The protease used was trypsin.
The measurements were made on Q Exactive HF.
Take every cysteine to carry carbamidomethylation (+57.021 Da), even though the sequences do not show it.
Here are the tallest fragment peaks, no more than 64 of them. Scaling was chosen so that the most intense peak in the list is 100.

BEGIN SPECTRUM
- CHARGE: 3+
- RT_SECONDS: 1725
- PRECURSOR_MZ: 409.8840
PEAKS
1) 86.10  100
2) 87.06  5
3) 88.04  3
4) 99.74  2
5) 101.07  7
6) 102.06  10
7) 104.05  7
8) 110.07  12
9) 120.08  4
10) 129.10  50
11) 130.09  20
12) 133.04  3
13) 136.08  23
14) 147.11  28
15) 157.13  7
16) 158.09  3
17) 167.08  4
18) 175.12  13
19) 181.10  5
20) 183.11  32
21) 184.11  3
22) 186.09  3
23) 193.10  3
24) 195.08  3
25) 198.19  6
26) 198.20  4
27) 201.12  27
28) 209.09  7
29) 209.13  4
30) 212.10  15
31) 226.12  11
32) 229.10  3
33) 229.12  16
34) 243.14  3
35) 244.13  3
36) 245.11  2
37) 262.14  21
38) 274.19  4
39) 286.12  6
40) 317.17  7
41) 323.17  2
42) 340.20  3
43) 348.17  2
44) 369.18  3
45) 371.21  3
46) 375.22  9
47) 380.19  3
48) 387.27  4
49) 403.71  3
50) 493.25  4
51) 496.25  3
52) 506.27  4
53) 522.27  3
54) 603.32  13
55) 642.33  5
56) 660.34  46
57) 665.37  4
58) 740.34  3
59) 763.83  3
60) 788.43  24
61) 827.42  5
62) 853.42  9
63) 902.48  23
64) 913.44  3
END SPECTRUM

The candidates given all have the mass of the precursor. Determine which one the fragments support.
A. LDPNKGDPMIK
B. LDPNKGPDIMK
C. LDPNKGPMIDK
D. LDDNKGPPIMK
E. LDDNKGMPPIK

Answer: C (LDPNKGPMIDK). Ion types: b and y; matched: 6 for A, 7 for B, 10 for C, 2 for D and 2 for E.

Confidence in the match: 99%
Fragment annotation: 86.10 -> imm. L/I | 87.06 -> imm. N | 88.04 -> imm. D | 104.05 -> imm. M | 129.10 -> y1-H2O+ | 130.09 -> y1-NH3+ | 147.11 -> y1+ | 184.11 -> int. PN-CO | 201.12 -> a2+ | 212.10 -> int. PN | 229.10 -> int. PM | 229.12 -> b2+ | 243.14 -> int. NK | 244.13 -> y2-H2O+ | 245.11 -> y2-NH3+ | 262.14 -> y2+ | 286.12 -> int. GPM | 340.20 -> int. PNK | 375.22 -> y3+ | 506.27 -> y4+ | 603.32 -> y5+ | 642.33 -> y6-H2O+ | 660.34 -> y6+ | 788.43 -> y7+ | 853.42 -> b8+ | 902.48 -> y8+